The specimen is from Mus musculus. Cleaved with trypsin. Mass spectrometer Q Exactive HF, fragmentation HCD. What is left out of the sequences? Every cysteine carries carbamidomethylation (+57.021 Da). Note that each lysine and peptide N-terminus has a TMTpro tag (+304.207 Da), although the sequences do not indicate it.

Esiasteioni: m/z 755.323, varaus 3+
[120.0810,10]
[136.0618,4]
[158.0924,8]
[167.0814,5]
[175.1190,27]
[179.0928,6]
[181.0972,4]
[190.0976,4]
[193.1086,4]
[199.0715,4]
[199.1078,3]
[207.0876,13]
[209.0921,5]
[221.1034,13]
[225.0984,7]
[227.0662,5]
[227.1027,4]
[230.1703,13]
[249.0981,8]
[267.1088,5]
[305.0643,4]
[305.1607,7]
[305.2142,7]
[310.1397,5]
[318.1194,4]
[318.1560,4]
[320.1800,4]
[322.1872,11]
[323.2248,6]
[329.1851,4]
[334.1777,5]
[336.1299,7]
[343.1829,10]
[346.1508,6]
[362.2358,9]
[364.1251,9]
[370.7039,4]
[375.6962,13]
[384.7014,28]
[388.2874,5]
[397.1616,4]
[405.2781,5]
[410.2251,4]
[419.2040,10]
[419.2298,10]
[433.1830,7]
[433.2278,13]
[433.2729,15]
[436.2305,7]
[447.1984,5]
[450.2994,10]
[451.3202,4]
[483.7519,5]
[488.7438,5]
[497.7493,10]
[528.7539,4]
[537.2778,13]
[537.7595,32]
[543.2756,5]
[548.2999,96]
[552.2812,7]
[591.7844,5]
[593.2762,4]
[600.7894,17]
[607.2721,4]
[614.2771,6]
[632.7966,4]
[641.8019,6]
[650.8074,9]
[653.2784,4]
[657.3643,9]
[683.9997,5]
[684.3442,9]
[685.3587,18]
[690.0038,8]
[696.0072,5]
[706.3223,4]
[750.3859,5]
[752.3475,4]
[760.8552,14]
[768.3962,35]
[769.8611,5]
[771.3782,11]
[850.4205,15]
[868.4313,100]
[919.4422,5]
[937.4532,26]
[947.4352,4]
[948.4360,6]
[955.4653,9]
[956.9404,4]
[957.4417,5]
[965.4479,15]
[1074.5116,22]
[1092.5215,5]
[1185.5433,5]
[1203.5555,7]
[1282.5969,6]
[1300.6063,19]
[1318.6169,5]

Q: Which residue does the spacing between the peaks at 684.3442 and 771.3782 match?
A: They sit 87.0340 apart, and that matches serine (S) (residue mass 87.0320).

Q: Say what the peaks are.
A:
m/z 175.12: y1 +R
m/z 322.19: y2 +F
m/z 436.23: y3 +N
m/z 537.28: y4 +T
m/z 684.34: y5 +F
m/z 771.38: y6 +S
m/z 868.43: y7 +P
m/z 362.24: b1 +G
m/z 433.27: b2 +A
m/z 548.30: b3 +D
m/z 685.36: b4 +H
m/z 343.18: b4(2+)
m/z 158.09: y1-NH3
m/z 305.16: y2-NH3
m/z 419.20: y3-NH3
m/z 850.42: y7-H2O
m/z 937.45: y8-H3PO4
m/z 1074.51: y9-H3PO4
m/z 537.76: y9-H3PO4(2+)
m/z 1203.56: y10-H3PO4
m/z 1300.61: y11-H3PO4
m/z 650.81: y11-H3PO4(2+)
m/z 334.18: b4-H2O(2+)
m/z 768.40: b5-H3PO4
m/z 384.70: b5-H3PO4(2+)
m/z 433.23: b6-H3PO4(2+)
m/z 497.75: b7-H3PO4(2+)
m/z 405.28: a2
m/z 657.36: a4
m/z 199.11: int. PE-CO
m/z 209.09: int. PE-H2O
m/z 227.10: int. PE
m/z 249.10: int. EH-H2O
m/z 267.11: int. EH
m/z 305.06: int. HS[Phospho]
m/z 120.08: imm F
m/z 305.21: tag ion

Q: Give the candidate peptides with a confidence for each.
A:
#1 GADHT[Phospho]PEHS[Phospho]PSFTNFR - 0.99

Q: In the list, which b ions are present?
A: b1, b2, b3 and b4.

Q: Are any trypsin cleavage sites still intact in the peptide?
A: No, none.

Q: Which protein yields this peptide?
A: Bromodomain adjacent to zinc finger domain protein 1A (Baz1a, O88379), residues 1362 to 1377.